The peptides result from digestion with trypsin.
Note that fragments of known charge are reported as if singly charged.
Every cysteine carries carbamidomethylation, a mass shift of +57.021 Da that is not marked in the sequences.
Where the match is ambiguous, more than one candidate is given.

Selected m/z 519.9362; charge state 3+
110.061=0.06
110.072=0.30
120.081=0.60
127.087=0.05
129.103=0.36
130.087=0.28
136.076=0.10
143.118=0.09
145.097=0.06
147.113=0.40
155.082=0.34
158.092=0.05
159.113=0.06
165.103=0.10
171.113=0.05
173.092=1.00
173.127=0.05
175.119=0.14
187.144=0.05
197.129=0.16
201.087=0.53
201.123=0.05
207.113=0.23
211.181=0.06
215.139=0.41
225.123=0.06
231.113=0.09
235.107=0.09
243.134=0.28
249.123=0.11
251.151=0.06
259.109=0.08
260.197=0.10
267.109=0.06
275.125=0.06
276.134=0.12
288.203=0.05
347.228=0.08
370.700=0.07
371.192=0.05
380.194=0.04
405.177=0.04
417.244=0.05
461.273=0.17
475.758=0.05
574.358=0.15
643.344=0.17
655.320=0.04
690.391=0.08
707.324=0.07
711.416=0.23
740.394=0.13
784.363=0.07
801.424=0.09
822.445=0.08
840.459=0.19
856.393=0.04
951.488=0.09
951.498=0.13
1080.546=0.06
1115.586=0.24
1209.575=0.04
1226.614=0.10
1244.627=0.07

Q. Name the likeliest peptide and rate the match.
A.
- AELEFQEHLNSLK (0.99)

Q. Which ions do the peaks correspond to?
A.
173.092,a2
120.081,immonium F
201.087,b2
215.139,internal EL-CO
147.113,y1
129.103,y1-H2O
110.072,immonium H
130.087,y1-NH3
243.134,internal EL
1115.586,y9
711.416,y6
840.459,y7
461.273,y4
574.358,y5
276.134,internal FQ
1226.614,y10-H2O
260.197,y2
951.488,y8-NH3
822.445,y7-H2O
347.228,y3
1244.627,y10
251.151,internal HL
225.123,internal EL-H2O
267.109,internal EH
173.127,internal SL-CO
201.123,internal SL
475.758,y8-H2O++
405.177,internal EFQ
380.194,internal EHL

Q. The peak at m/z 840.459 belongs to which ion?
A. m/z: 840.459 | Ion: y7 | Description: the last 7 residues (EHLNSLK), charge 1+

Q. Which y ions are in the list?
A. y1, y2, y3, y4, y5, y6, y7, y9 and y10.

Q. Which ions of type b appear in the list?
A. b2.

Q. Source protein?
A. Uncharacterized protein CG7065 isoform X1 (LOC118262423, A0A9R0CUE5, Spodoptera frugiperda), residues 34 to 46 (not unique: other genes encoding it, 1).